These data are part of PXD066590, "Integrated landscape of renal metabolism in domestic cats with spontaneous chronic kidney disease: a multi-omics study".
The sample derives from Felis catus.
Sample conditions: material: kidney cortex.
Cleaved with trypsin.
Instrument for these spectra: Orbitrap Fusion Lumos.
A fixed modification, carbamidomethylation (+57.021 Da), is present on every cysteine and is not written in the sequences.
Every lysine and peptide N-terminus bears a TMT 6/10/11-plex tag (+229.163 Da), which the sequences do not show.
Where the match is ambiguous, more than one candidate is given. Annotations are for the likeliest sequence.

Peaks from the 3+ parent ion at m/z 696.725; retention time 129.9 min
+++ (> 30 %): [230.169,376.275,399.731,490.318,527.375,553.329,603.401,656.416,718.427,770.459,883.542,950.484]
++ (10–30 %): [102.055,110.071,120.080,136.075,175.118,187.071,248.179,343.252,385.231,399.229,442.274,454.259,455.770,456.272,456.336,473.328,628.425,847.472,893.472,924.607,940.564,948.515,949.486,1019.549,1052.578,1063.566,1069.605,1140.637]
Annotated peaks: 102.06 (immonium E), 187.07 (internal GE), 230.17 (intact tag), 343.25 (b1), 376.28 (y1), 456.34 (b2), 490.32 (y2), 527.38 (b3), 603.40 (y3), 628.43 (a4), 656.42 (b4), 718.43 (y4), 770.46 (b5), 847.47 (y5), 883.54 (b6), 940.56 (b7), 948.52 (y6), 1019.55 (y7), 1052.58 (b8-NH3), 1069.61 (b8), 1140.64 (b9)
Best match: ILAENLGEATEDLNK
Conf.: almost certain
Formula: C85[13C]8H156N20[15N]2O31 | Explained intensity: 62% | Backbone bonds with an ion: 14 of 14 | Source protein: Vacuolar protein sorting 13 homolog C (VPS13C, A0ABI7ZRU8) | Observed mass: 2087.153 Da | Order not fixed by the main ion series: none